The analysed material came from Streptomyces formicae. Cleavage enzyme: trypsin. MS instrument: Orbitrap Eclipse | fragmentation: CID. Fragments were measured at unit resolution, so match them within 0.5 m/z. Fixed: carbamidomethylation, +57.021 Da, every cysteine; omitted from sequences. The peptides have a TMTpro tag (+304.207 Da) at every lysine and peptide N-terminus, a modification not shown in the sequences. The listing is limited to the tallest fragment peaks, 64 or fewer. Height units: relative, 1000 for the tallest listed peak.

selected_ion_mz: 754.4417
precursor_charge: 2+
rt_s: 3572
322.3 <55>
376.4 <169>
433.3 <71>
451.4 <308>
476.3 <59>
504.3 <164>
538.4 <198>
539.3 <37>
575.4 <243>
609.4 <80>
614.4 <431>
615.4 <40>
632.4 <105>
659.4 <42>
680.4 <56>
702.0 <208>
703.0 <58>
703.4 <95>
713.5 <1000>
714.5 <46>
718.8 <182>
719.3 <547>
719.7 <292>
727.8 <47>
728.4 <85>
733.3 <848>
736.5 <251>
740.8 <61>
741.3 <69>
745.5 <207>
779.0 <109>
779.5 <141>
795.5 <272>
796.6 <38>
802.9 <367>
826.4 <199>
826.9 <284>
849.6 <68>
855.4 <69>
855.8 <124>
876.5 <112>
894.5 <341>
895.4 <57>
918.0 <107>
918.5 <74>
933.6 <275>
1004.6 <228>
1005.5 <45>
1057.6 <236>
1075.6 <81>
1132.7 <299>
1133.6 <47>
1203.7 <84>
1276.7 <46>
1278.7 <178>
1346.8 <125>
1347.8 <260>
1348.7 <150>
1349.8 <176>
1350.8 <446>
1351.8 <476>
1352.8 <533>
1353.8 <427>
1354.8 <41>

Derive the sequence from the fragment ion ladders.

The precursor m/z of 754.4417 at charge 2+ translates to a neutral mass of 1506.869 Da.

y fragments, read from the C-terminus, starting with one water and one proton (19.018):
y1 451.4: +432.4 = K(+304.21)
y2 614.4: +163.0 = Y
y3 713.5: +99.1 = V
y5 933.6: +220.1 = perhaps G + Y (order unknown)
y6 1004.6: +71.0 = A
y7 1075.6: +71.0 = A
y8 1132.7: +57.1 = G
Remainder from the last y ion to MH+: 375.2 = A with the terminal +304.21

b ladder (N-terminus first), start = proton (1.007):
b1 376.4: +375.4 = A with the terminal +304.21
b2 433.3: +56.9 = G
b3 504.3: +71.0 = A
b4 575.4: +71.1 = A
b5 632.4: +57.0 = G
b6 795.5: +163.1 = Y
b7 894.5: +99.0 = V
b8 1057.6: +163.1 = Y
Subtracting water and the last b ion from MH+: 432.3 = K(+304.21)

The peptide assignment is AGAAGYVYK, for which the calculated mass is 1506.869 Da.

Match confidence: high
Assignments: y1 451.4 | y2 614.4 | y3 713.5 | y5 933.6 | y6 1004.6 | y7 1075.6 | y7^2+ 538.4 | y8 1132.7 | b1 376.4 | b2 433.3 | b3 504.3 | b4 575.4 | b5 632.4 | b6 795.5 | b7 894.5 | b8 1057.6 | a3 476.3 | y4 or b7-18 876.5 | p-18^2+ 745.5 | y2 M+1 615.4 | y3 M+1 714.5 | b6 M+1 796.6 | b7 M+1 895.4 | y6 M+1 1005.5 | y8 M+1 1133.6